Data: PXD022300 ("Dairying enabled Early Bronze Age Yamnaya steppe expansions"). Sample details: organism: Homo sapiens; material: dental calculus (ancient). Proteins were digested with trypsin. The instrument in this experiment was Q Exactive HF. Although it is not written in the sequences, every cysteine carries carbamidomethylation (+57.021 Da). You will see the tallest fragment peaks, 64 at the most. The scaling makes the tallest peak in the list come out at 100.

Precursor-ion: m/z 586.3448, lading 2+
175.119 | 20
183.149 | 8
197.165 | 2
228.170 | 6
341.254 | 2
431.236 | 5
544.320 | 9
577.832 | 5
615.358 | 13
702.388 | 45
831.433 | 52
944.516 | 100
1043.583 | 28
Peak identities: 175.119 y(1)+; 228.170 b(2)+; 341.254 b(3)+; 431.236 y(4)+; 544.320 y(5)+; 577.832 parent-NH3++; 615.358 y(6)+; 702.388 y(7)+; 831.433 y(8)+; 944.516 y(9)+; 1043.583 y(10)+
Proposed sequence: KVIESAIANAR
Match confidence: weak
Other possibilities: KVLESAIANAR, weak
I/L variants: identical fragment masses.
Precursor neutral mass: 1170.675 Da